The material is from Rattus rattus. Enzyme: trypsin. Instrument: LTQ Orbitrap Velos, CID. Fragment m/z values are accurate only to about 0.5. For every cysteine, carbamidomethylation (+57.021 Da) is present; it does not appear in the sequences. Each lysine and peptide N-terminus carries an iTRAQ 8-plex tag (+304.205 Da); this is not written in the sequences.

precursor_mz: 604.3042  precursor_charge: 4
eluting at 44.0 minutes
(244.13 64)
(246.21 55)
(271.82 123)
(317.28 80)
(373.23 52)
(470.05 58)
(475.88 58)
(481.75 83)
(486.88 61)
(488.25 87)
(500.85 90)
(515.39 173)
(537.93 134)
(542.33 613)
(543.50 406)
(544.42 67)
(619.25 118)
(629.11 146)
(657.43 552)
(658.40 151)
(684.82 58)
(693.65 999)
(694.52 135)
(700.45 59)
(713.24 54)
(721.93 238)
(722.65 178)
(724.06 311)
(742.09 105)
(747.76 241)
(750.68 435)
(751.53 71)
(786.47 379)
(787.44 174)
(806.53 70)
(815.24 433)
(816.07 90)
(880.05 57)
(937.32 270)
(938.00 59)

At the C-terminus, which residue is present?
R, arginine.

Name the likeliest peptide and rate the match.
  ILHVNGFNGEGGEEDPQAAR (99%)

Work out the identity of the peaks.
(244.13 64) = ?
(246.21 55) = y2
(271.82 123) = y5++
(317.28 80) = y3
(373.23 52) = ?
(470.05 58) = b6++
(475.88 58) = ?
(481.75 83) = ?
(486.88 61) = y9++
(488.25 87) = ?
(500.85 90) = ?
(515.39 173) = y10++
(537.93 134) = ?
(542.33 613) = y5
(543.50 406) = ?
(544.42 67) = ?
(619.25 118) = ?
(629.11 146) = b9++ or y18+++
(657.43 552) = y6
(658.40 151) = y6 isotope
(684.82 58) = ?
(693.65 999) = b10++
(694.52 135) = ?
(700.45 59) = ?
(713.24 54) = ?
(721.93 238) = b11++
(722.65 178) = ?
(724.06 311) = ?
(742.09 105) = ?
(747.76 241) = ?
(750.68 435) = b12++
(751.53 71) = ?
(786.47 379) = y7
(787.44 174) = y7 isotope
(806.53 70) = ?
(815.24 433) = b13++
(816.07 90) = ?
(880.05 57) = ?
(937.32 270) = b15++
(938.00 59) = ?

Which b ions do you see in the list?
b6, b10, b11, b12, b13 and b15.

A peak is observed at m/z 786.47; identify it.
The peak at m/z 786.47 is y7: the last 7 residues (EDPQAAR), charge 1+.

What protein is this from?
Guanine nucleotide-binding protein G(s) subunit alpha isoforms XLas (Gnas, Q63803, Rattus norvegicus), residues 812 to 831 (not unique: other genes encoding it, 2).

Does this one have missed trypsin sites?
No, none.